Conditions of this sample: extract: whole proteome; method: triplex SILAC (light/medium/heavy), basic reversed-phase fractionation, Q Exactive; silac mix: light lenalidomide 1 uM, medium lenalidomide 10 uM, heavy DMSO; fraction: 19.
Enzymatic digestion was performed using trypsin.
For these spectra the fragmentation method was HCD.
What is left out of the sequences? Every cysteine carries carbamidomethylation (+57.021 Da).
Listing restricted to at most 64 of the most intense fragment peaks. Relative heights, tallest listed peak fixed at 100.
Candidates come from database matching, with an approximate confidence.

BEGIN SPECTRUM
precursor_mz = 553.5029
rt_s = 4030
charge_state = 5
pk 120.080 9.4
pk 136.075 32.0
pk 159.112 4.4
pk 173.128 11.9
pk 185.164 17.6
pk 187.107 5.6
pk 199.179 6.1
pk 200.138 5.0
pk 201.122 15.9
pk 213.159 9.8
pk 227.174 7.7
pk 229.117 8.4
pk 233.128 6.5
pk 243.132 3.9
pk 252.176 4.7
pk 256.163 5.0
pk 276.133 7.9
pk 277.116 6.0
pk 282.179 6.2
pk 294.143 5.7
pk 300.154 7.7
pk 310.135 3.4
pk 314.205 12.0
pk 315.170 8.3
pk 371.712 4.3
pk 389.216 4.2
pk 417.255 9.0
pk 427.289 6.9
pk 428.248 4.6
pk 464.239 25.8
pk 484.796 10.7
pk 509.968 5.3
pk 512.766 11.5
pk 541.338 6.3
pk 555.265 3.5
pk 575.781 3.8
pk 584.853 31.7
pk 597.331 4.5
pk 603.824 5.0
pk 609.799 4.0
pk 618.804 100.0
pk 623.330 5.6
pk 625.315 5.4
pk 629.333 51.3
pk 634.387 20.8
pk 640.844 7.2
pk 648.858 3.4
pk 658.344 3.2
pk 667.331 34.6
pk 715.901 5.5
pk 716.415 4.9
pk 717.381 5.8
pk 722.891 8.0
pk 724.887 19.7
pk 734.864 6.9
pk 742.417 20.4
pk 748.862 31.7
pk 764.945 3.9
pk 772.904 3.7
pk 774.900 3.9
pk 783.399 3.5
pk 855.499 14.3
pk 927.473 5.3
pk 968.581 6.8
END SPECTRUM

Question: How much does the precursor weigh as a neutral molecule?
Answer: In daltons, 2762.478, from (m/z − 1.00728) × 5.

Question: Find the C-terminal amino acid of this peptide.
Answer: Arginine [R].

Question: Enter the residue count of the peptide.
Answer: The peptide has 24 residues.

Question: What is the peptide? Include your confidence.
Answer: SLRQNGRDPPDPYVSLLLLPDKNR 0.99

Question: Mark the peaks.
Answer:
immonium Y	136.075
VS-CO internal	159.112
a2+	173.128
VS internal	187.107
LL-CO internal	199.179
b2+	201.122
LL internal	227.174
SLL internal	314.205
y5++	315.170
y6++	371.712
y3+	417.255
SLLL internal	427.289
b8++	464.239
y8++	484.796
y13+++	509.968
b9++	512.766
y9++	541.338
y10++	584.853
b11-H2O++	609.799
b11++	618.804
y5+	629.333
y11++	634.387
b12++	667.331
y6+	742.417
b13++	748.862
y7+	855.499
b8+	927.473
y8+	968.581

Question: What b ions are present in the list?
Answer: b2, b8, b9, b11, b12 and b13.

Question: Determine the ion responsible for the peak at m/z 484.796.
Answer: What appears at m/z 484.796 is y8++, namely the last 8 residues (LLLPDKNR), charge 2+.

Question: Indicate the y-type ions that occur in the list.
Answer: y3, y5, y6, y7, y8, y9, y10, y11 and y13.